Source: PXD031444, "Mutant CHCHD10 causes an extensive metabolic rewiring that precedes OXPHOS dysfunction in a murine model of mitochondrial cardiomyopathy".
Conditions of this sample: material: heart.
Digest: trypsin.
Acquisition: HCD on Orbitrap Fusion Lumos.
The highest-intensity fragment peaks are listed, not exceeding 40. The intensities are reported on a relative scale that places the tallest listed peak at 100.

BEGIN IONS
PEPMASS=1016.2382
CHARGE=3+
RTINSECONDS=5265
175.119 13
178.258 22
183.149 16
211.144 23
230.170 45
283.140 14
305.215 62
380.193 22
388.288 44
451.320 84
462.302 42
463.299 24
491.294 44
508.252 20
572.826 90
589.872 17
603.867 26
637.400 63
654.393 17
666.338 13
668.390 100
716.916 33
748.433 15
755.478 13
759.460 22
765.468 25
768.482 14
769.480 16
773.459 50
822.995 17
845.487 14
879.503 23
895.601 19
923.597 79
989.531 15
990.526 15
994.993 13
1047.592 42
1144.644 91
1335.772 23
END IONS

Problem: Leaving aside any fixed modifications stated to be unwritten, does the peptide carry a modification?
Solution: Yes. To be listed: a TMTpro tag on the N-terminus, a TMTpro tag on K2 and a TMTpro tag on K17.

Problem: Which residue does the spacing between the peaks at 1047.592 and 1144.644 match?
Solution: The interval measures 97.052 and matches proline (P), residue mass 97.053.

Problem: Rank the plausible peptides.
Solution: (+304.21)-WK(+304.21)PWEPLVEEPPANQWK(+304.21)
Confidence: very high, 99%

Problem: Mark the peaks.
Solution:
internal PL-CO	183.149
internal PL	211.144
internal PAN	283.140
cleaved tag	305.215
internal PPAN	380.193
y1	451.320
b2^2	462.302
a1	463.299
b1	491.294
internal PPANQ	508.252
y7^2	572.826
b4^2	603.867
y2	637.400
b5^2	668.390
b6^2	716.916
y3-NH3	748.433
b7^2	773.459
b8^2	822.995
internal K(+304.21)PWE	845.487
y4	879.503
a2	895.601
b2	923.597
y6	1047.592
y7	1144.644
b5	1335.772

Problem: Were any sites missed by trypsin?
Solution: Zero missed sites.

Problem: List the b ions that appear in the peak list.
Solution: b1, b2, b4, b5, b6, b7 and b8.